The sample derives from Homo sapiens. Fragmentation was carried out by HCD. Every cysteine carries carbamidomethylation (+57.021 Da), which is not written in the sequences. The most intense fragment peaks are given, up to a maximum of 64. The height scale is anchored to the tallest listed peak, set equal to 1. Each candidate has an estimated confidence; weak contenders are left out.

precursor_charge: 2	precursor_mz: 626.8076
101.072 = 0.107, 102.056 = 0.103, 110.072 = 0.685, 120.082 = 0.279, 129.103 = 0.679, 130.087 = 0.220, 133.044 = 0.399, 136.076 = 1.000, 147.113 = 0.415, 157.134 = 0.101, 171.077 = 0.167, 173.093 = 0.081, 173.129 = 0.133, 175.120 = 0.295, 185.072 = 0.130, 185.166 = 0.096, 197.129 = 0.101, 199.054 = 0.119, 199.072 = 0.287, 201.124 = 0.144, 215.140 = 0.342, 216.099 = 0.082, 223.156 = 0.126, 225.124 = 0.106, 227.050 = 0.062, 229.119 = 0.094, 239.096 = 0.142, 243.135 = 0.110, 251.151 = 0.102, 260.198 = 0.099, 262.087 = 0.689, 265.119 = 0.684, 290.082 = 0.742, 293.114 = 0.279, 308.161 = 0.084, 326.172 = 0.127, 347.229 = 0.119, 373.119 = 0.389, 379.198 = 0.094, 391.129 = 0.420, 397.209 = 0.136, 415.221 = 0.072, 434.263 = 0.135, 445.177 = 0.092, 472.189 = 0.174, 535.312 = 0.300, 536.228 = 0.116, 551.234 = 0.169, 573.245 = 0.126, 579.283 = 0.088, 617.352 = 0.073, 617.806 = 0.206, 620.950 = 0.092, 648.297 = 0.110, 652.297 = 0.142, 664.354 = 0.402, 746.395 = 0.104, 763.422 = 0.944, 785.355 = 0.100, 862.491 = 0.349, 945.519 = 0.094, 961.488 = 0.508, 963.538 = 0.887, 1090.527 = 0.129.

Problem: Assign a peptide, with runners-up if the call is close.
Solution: CETVVETSSLK
Confidence in the match: 99%
Close rivals: none in contention

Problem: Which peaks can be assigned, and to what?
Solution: 147.113 y1, 260.198 y2, 347.229 y3, 434.263 y4, 535.312 y5, 664.354 y6, 763.422 y7, 862.491 y8, 963.538 y9, 290.082 b2, 391.129 b3, 129.103 y1-H2O, 130.087 y1-NH3, 746.395 y7-NH3, 373.119 b3-H2O, 472.189 b4-H2O, 133.044 a1, 262.087 a2, 617.806 p-H2O^2, 173.129 int TV-CO, 201.124 int TV, 229.119 int VE, 102.056 immonium E

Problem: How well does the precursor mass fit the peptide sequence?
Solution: With a calculated m/z of 626.8081, the error comes to -0.8 ppm.

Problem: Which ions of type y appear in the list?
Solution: y1, y2, y3, y4, y5, y6, y7, y8 and y9.